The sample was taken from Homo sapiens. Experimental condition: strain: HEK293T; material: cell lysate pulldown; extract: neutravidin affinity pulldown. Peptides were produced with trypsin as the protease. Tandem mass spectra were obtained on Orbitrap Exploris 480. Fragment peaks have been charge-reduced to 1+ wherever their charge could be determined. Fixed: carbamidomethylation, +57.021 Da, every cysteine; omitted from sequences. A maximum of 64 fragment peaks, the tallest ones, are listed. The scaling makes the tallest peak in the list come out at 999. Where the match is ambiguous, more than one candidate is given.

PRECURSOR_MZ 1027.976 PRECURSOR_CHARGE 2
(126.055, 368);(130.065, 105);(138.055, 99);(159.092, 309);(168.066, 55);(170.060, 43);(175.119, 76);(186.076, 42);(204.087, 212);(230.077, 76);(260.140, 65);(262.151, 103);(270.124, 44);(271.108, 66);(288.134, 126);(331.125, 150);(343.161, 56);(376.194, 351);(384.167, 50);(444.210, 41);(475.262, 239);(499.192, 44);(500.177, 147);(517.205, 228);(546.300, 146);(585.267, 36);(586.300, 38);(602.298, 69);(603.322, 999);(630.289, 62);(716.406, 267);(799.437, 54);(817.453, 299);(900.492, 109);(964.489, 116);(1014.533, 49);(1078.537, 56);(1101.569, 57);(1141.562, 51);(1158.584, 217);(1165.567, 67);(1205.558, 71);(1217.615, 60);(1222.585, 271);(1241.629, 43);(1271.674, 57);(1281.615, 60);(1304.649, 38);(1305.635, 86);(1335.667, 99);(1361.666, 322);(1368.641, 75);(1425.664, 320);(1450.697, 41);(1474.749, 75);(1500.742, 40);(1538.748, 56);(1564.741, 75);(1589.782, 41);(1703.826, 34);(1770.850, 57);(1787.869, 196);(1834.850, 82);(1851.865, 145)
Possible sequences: no confident match
Measured neutral mass: 2053.937 Da